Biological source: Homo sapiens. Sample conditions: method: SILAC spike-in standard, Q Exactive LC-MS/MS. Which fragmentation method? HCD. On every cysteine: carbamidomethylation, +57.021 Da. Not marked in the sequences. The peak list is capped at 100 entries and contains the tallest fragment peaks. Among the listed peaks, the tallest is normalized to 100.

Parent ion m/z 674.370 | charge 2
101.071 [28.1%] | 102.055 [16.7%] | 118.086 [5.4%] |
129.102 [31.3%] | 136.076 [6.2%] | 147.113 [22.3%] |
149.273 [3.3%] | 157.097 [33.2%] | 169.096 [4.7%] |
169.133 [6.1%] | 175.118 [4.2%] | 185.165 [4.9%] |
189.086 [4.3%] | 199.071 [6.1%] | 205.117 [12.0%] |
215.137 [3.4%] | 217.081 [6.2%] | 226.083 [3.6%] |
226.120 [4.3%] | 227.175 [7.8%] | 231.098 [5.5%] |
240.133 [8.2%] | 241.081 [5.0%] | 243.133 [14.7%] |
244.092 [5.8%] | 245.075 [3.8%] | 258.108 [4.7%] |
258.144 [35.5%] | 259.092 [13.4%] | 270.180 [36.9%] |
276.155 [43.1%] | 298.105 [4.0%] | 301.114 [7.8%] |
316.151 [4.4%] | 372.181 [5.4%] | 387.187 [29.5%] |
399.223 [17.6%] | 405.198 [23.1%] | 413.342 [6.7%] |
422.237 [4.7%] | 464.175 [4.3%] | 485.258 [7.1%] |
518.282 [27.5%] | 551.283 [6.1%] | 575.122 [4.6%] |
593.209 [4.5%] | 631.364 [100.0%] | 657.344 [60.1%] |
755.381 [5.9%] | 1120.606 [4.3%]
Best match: QQ[Deamidated]FLRRIEEK
Conf.: 70%
Also possible: Q[Deamidated]QFLRRIEEK (prob. 25%)
Positional isomers that this scan does not fully resolve.
Precursor neutral mass: 1346.725 Da
Assigned peaks, taking the likeliest candidate: [(101.07, "a1"), (102.06, "imm(E)"), (129.10, "y1-18"), (147.11, "y1"), (241.08, "b2-17"), (258.11, "b2"), (258.14, "y2-18"), (276.16, "y2"), (387.19, "y3-18"), (405.20, "y3"), (518.28, "y4")]